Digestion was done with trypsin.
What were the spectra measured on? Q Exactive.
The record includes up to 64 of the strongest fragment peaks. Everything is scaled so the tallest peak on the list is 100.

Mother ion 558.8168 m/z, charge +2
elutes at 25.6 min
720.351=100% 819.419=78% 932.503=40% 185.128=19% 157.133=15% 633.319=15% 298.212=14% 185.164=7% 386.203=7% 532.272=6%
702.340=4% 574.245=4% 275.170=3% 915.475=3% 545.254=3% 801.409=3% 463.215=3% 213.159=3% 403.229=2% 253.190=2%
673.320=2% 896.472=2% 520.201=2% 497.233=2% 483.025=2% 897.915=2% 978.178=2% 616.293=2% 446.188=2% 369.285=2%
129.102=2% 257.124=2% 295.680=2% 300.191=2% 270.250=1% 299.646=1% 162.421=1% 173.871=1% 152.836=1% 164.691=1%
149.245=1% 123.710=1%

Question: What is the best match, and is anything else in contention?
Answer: AIIVSTEQQK
ID confidence: 99%

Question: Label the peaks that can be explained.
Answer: 129.10 [y1-H2O+], 157.13 [a2+], 185.13 [b2+], 185.16 [int. IV-CO], 213.16 [int. IV], 257.12 [int. QQ], 275.17 [y2+], 298.21 [b3+], 300.19 [int. IVS], 386.20 [y3-NH3+], 403.23 [y3+], 446.19 [int. STEQ], 532.27 [y4+], 616.29 [y5-NH3+], 633.32 [y5+], 702.34 [y6-H2O+], 720.35 [y6+], 801.41 [y7-H2O+], 819.42 [y7+], 915.48 [y8-NH3+], 932.50 [y8+]

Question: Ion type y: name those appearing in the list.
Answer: y2, y3, y4, y5, y6, y7 and y8.

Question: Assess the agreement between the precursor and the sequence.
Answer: With a calculated m/z of 558.8166, the error comes to +0.4 ppm.

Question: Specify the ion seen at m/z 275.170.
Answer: Peak at m/z 275.170, assigned y2+: the last 2 residues (QK), charge 1+.